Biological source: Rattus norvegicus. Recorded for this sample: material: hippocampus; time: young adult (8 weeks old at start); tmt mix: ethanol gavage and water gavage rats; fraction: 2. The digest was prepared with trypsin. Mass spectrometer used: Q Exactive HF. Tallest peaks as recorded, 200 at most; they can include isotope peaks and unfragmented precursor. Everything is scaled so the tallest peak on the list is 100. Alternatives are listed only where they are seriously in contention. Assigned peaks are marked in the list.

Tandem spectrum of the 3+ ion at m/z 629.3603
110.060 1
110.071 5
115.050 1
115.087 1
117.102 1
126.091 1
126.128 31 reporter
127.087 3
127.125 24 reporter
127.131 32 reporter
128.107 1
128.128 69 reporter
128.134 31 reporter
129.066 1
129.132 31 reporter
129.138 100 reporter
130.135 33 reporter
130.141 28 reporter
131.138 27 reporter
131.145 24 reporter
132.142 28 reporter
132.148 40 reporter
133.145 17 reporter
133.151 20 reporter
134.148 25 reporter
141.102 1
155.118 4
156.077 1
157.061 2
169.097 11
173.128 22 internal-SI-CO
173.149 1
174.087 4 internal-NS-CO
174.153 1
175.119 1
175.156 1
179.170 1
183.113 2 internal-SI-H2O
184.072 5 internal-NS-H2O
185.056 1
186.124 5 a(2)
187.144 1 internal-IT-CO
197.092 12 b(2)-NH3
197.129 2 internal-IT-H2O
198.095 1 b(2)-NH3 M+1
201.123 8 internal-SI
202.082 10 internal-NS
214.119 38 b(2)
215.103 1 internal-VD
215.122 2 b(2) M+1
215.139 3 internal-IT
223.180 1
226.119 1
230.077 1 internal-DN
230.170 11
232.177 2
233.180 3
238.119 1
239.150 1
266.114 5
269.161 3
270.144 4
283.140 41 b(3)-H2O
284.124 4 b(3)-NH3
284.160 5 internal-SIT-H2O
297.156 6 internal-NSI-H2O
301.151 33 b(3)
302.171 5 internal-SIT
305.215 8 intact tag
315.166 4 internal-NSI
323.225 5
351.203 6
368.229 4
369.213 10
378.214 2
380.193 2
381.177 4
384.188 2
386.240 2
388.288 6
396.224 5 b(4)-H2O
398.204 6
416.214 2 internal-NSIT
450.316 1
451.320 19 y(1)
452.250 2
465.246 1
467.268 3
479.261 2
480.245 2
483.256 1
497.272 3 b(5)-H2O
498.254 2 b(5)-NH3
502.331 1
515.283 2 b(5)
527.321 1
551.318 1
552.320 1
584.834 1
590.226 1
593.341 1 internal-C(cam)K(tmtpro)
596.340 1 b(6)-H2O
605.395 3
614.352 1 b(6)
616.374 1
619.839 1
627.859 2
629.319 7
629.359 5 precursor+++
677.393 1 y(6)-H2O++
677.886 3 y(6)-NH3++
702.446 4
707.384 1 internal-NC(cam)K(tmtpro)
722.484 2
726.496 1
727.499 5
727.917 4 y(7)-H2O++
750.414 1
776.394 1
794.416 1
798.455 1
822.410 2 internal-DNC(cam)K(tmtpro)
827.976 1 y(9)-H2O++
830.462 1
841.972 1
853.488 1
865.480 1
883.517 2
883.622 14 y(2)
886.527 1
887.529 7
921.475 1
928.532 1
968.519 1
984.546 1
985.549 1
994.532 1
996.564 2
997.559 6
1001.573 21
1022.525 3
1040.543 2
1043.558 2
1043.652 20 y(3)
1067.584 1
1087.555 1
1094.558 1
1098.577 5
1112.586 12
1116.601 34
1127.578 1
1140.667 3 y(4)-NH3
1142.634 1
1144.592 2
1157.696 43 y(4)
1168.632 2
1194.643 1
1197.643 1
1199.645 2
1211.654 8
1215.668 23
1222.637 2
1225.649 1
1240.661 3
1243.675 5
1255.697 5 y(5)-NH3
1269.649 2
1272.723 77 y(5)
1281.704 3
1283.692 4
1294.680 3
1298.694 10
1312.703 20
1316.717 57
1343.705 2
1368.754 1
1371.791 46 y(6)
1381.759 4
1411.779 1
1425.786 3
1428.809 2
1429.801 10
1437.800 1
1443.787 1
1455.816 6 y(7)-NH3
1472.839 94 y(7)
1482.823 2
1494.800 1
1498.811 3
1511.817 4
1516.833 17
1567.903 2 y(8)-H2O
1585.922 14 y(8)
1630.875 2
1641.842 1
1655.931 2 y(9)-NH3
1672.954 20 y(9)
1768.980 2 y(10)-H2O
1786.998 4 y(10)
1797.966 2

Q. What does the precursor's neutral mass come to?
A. It is 1885.059 Da, since (m/z − 1.00728) × 3 gives that value.

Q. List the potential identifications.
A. VNSITVDNC(cam)K(tmtpro)K(tmtpro) 99%

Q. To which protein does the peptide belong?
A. Adenylyl cyclase-associated protein 2 (Cap2, P52481), residues 370 to 380.